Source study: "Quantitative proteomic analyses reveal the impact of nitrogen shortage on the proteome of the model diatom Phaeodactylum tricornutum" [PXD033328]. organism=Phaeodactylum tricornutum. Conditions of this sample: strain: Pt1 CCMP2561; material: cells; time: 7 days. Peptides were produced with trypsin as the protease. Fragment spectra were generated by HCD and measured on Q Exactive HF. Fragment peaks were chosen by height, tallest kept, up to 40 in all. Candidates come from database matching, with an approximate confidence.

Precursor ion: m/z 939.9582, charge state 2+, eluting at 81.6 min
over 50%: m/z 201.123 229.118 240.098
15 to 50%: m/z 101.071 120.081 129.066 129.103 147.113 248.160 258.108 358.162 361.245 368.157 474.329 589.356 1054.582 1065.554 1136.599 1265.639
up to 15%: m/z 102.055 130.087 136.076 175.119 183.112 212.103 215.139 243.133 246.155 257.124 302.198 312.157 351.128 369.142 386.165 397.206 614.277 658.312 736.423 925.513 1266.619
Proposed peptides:
  DLEQQEANNTFDLLTK (0.99)
Precursor mass error: +0.6 ppm; Matched intensity: 80%; Cleavages seen: 11 of 15; From protein: Small ribosomal subunit protein uS2c (rps2, A0T0E0); Protein positions: 116-131; Species: Phaeodactylum tricornutum; Precursor neutral mass: 1877.902 Da; Order not shown by the fragments: D1-L2, N8-T10
Labelled peaks: {"201.123": "a2", "229.118": "b2", "240.098": "internal EQ-H2O", "248.160": "y2", "258.108": "internal EQ", "474.329": "y4", "129.103": "y1-H2O", "361.245": "y3", "147.113": "y1", "358.162": "b3", "101.071": "Q immonium", "120.081": "F immonium", "1265.639": "y11", "1065.554": "y9", "368.157": "internal EQQ-H2O", "589.356": "y5", "1136.599": "y10", "130.087": "y1-NH3", "257.124": "internal QQ", "102.055": "E immonium", "386.165": "internal EQQ", "614.277": "b5", "215.139": "internal LT", "243.133": "internal LE", "736.423": "y6"}